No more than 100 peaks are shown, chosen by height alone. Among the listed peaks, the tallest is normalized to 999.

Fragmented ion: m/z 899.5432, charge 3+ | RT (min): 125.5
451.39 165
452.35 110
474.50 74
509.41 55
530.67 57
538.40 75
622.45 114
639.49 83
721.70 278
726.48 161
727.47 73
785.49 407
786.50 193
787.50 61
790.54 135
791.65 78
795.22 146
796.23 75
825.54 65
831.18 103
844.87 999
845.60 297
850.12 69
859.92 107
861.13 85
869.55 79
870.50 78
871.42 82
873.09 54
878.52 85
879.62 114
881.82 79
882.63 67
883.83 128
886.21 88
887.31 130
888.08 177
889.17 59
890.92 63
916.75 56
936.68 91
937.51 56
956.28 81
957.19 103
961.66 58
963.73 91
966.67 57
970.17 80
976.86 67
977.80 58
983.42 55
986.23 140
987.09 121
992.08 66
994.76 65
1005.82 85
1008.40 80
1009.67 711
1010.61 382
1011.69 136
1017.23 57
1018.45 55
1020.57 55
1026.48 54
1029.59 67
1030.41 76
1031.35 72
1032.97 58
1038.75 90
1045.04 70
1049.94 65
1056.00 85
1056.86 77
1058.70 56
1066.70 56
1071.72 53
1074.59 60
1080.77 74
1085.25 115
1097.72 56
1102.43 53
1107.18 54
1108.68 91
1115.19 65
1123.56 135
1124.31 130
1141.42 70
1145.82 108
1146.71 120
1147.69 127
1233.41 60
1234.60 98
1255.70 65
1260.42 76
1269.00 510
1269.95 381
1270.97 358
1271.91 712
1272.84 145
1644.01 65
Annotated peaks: 451.39 [y1 +K(tmtpro)], 538.40 [y2 +S], 639.49 [y3 +T], 726.48 [y4 +S], 825.54 [y5 +V], 1009.67 [y7 +PS], 721.70 [y8^2 +K(tmtpro)], 795.22 [y9^2 +F], 509.41 [b2 +(tmtpro)-FG], 622.45 [b3 +L], 785.49 [b4 +Y], 1108.68 [b7 +LPL], 1255.70 [b8 +F], 844.87 [b9^2 +K(tmtpro)], 936.68 [b11^2 +PS], 986.23 [b12^2 +V], 1123.56 [y15^2 or b15^2], 727.47 [y4 13C], 786.50 [b4 13C], 1010.61 [y7 13C]
Assignment: (tmtpro)-FGLYLPLFK(tmtpro)PSVSTSK(tmtpro)
Posterior probability: 99%
PTMs: a TMTpro tag on the N-terminus, a TMTpro tag on K9 and a TMTpro tag on K16 | Chemical formula: C111[13C]21H209N21[15N]6O31 | Precursor error: -2.1 ppm | Intensity explained: 35% | Cleavages seen: 11 of 15 | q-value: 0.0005 | Residues the ladder does not order: F1-G2, L5-L7, P10-S11

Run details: This one is from Homo sapiens. Sample conditions: strain: HEK293T; material: cultured cells; extract: AHA-labelled newly synthesized proteins, streptavidin enrichment. The digesting enzyme was trypsin. Spectra were acquired by CID fragmentation; the instrument was Orbitrap Fusion Lumos. Fragment m/z values are accurate only to about 0.5.